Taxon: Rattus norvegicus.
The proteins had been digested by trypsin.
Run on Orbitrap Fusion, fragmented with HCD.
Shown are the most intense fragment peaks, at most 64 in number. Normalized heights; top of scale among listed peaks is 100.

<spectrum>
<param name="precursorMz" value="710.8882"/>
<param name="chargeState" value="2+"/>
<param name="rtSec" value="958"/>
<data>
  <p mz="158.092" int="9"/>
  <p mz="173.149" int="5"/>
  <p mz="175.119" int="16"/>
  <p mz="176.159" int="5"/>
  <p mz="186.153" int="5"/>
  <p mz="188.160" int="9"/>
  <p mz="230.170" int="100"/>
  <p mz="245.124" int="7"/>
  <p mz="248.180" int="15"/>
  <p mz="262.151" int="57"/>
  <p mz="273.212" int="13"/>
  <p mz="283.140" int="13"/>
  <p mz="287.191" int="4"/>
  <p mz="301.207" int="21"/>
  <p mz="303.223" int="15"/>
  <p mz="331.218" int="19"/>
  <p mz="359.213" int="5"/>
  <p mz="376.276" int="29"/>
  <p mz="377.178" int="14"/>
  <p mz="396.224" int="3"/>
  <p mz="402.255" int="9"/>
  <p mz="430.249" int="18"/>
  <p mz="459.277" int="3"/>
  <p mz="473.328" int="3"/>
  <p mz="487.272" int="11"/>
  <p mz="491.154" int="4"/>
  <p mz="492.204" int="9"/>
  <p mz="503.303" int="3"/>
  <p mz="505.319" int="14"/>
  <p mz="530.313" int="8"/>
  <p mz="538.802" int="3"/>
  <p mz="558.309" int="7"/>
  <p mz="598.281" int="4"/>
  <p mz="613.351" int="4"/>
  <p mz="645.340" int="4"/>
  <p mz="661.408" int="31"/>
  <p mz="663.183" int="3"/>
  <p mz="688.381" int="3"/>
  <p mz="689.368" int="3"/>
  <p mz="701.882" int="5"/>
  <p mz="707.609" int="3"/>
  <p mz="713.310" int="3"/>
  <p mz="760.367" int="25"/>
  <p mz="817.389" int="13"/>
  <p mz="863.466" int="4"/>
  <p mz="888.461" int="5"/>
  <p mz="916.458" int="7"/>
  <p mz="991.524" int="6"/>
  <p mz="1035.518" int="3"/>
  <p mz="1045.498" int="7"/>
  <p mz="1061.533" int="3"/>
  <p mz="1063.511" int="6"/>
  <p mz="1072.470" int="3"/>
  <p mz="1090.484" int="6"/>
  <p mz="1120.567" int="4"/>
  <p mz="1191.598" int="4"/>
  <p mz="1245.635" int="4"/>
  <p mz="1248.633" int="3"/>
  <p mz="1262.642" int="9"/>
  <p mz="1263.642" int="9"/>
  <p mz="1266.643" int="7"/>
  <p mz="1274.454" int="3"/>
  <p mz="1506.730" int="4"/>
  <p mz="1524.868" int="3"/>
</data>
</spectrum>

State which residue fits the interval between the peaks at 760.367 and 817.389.
The observed gap, 57.022, agrees with the residue mass of glycine (G), 57.021.

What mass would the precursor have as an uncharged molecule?
The expression (m/z − 1.00728) × 2 evaluates to 1419.762 Da.

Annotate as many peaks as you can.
{"376.276": "y1", "505.319": "y2", "661.408": "y4", "863.466": "y6", "991.524": "y8", "1120.567": "y9", "301.207": "b1", "430.249": "b2", "487.272": "b3", "558.309": "b4", "645.340": "b5", "760.367": "b6", "817.389": "b7", "916.458": "b8", "1045.498": "b9", "273.212": "a1", "402.255": "a2", "459.277": "a3", "530.313": "a4", "888.461": "a8", "701.882": "prec-18^2+", "230.170": "cleaved tag"}

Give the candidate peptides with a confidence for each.
  [TMT6plex]-AEGASDGVEK[TMT6plex] | 99%

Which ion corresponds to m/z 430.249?
m/z 430.249 is b2: the first 2 residues (AE), charge 1+.

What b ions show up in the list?
b1, b2, b3, b4, b5, b6, b7, b8 and b9.